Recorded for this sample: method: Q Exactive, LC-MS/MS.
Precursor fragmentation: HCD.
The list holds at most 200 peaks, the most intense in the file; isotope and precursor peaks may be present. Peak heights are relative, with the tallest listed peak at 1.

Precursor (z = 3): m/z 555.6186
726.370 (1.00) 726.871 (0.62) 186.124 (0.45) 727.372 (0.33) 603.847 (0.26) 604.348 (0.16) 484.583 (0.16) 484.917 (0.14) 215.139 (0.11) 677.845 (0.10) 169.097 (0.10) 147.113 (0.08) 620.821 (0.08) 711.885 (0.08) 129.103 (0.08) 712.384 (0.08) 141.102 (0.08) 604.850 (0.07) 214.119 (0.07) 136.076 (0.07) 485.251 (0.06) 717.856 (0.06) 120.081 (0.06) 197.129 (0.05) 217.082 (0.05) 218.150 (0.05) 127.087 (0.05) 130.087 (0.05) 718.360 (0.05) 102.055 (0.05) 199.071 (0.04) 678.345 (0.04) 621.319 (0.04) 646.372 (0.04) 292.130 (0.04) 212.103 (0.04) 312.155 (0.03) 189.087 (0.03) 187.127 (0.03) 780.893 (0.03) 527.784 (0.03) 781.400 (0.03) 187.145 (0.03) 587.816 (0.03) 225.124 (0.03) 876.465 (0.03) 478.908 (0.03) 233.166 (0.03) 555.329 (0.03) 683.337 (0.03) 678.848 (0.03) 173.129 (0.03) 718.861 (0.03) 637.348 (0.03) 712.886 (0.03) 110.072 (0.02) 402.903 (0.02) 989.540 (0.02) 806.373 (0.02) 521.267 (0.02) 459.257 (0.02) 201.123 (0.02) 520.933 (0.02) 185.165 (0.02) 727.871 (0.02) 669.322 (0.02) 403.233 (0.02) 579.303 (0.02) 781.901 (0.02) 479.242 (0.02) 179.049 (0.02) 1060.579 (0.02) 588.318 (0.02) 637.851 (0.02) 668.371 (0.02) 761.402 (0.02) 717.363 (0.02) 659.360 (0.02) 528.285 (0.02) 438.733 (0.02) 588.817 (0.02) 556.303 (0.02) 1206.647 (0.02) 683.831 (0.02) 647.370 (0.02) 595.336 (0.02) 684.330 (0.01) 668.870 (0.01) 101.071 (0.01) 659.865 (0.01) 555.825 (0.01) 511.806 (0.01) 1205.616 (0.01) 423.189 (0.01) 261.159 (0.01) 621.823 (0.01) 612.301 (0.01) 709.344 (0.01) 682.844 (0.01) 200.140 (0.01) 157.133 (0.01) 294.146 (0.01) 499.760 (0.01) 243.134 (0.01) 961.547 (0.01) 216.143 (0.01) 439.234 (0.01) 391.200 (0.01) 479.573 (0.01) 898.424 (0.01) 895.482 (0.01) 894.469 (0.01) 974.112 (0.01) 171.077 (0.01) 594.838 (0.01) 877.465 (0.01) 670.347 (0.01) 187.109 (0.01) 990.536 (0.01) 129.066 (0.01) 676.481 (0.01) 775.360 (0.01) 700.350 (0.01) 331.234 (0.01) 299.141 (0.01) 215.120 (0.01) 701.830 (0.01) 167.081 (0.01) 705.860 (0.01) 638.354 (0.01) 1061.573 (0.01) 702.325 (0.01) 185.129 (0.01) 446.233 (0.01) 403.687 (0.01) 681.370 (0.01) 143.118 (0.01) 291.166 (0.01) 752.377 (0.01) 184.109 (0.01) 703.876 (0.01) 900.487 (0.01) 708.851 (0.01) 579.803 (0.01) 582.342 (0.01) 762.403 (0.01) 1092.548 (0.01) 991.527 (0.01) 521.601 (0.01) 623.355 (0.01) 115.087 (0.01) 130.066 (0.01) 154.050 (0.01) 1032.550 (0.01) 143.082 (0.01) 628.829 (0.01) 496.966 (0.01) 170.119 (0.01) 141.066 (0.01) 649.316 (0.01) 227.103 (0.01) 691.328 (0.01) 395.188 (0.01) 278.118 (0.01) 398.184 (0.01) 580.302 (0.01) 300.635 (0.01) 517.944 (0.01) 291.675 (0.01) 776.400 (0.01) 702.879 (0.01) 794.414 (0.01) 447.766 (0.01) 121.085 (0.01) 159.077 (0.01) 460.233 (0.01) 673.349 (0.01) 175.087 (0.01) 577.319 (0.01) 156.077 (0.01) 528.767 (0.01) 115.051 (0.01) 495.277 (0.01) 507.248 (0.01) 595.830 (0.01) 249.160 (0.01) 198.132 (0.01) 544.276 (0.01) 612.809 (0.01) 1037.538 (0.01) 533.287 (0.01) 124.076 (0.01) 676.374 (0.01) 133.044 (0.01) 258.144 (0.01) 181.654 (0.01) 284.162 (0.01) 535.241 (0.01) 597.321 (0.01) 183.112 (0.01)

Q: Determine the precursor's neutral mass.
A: 1663.834 Da, where the mass equals 3 times (m/z − 1.00728).

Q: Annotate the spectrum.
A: y1 +C[+57.0215] (179.05), y2 +V (278.12), y4 +VR (533.29), y5 +L (646.37), y6 +D (761.40), y7^2 +R (459.26), y8^2 +H (527.78), y9^2 +W (620.82), y10^2 +N (677.85), y11^2 +P (726.37), y11^3 (484.58), b2 +NV (214.12), y8-17 (1037.54), y11-18^2 (717.36), y11-17^2 (717.86), b3-17 (294.15), a2 (186.12), int(PN-28) (184.11), int(VP) (197.13), int(PN) (212.10), int(PNW) (398.18), int(PNWH) (535.24), int(PNWHRD) (806.37), H immonium (110.07), C(cam) immonium (133.04), a2+i (187.13), int(VP)+i (198.13), b2+i (215.12), y11^3+i (484.92), y11^3+2i (485.25), y8^2+i (528.29), y9^2+i (621.32), y9^2+2i (621.82), y5+i (647.37), y10^2+i (678.35), y10^2+2i (678.85), y11-17^2+i (718.36), y11-17^2+2i (718.86), y11^2+i (726.87), y11^2+2i (727.37), y11^2+3i (727.87), y6+i (762.40)

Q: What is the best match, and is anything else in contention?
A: NVPNWHRDLVRVC[+57.0215] (prob. 99%)